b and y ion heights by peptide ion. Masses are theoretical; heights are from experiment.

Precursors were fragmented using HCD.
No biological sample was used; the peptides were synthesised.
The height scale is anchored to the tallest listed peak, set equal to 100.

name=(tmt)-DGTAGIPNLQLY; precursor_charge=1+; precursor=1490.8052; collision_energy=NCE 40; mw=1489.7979
1068.5887 / 1 <b9>,
955.5046 / 6 <b8>,
744.4089 / 21 <b6>,
631.3249 / 100 <b5>,
574.3034 / 30 <b4>,
503.2663 / 19 <b3>,
402.2186 / 6 <b2>,
345.1971 / 13 <b1>,
182.0812 / 2 <y1>
$$$$

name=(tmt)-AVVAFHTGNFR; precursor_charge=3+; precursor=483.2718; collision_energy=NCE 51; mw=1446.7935
731.3583 / 2 <y6>,
717.4497 / 1 <b5>,
594.2994 / 11 <y5>,
570.3813 / 23 <b4>,
499.3441 / 58 <b3>,
493.2518 / 9 <y4>,
436.2303 / 1 <y3>,
400.2757 / 100 <b2>,
322.1874 / 4 <y2>,
301.2073 / 81 <b1>,
175.1190 / 18 <y1>
$$$$

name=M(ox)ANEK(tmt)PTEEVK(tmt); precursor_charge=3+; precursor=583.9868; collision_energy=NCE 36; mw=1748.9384
931.5298 / 100 <y6>,
834.4770 / 23 <y5>,
819.4232 / 13 <b5>,
801.9588 / 11 <y10++>,
766.4402 / 40 <y9++>,
733.4293 / 35 <y4>,
709.4188 / 15 <y8++>,
644.8975 / 33 <y7++>,
638.3080 / 2 <b9++>,
604.3867 / 38 <y3>,
475.3441 / 36 <y2>,
466.2685 / 17 <y6++>,
462.1653 / 5 <b4>,
410.2152 / 15 <b5++>,
376.2757 / 55 <y1>,
333.1227 / 10 <b3>,
238.1757 / 2 <y2++>,
219.0798 / 31 <b2>
$$$$

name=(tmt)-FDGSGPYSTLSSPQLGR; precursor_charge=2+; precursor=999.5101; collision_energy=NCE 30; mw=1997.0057
1823.9014 / 9 <b16>,
1766.8799 / 3 <b15>,
1653.7958 / 4 <b14>,
1621.7816 / 23 <y16>,
1506.7546 / 91 <y15>,
1449.7333 / 9 <y14>,
1428.6844 / 14 <b12>,
1362.7012 / 32 <y13>,
1341.6525 / 16 <b11>,
1305.6797 / 25 <y12>,
1254.6204 / 18 <b10>,
1208.6270 / 7 <y11>,
1141.5364 / 16 <b9>,
1045.5636 / 17 <y10>,
1040.4886 / 13 <b8>,
958.5316 / 18 <y9>,
953.4566 / 18 <b7>,
857.4839 / 12 <y8>,
744.3999 / 17 <y7>,
693.3405 / 26 <b5>,
657.3679 / 13 <y6>,
636.3190 / 24 <b4>,
570.3358 / 30 <y5>,
549.2870 / 15 <b3>,
492.2656 / 100 <b2>,
377.2386 / 28 <b1>,
345.2245 / 5 <y3>,
232.1404 / 9 <y2>,
175.1190 / 21 <y1>
$$$$

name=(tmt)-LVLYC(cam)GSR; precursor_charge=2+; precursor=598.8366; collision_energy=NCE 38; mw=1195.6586
1022.5542 / 24 <b7>,
935.5222 / 11 <b6>,
878.5007 / 11 <b5>,
854.4189 / 62 <y7>,
755.3505 / 37 <y6>,
718.4701 / 44 <b4>,
642.2664 / 19 <y5>,
555.4067 / 95 <b3>,
479.2031 / 12 <y4>,
442.3227 / 76 <b2>,
343.2543 / 83 <b1>,
319.1725 / 14 <y3>,
262.1510 / 7 <y2>,
175.1190 / 100 <y1>
$$$$

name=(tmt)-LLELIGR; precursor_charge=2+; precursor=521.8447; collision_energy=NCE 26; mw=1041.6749
868.5705 / 68 <b6>,
811.5491 / 80 <b5>,
700.4352 / 62 <y6>,
698.4650 / 88 <b4>,
587.3511 / 19 <y5>,
585.3809 / 100 <b3>,
458.3085 / 80 <y4>,
456.3383 / 25 <b2>,
345.2245 / 7 <y3>,
343.2543 / 47 <b1>,
232.1404 / 11 <y2>,
175.1190 / 60 <y1>
$$$$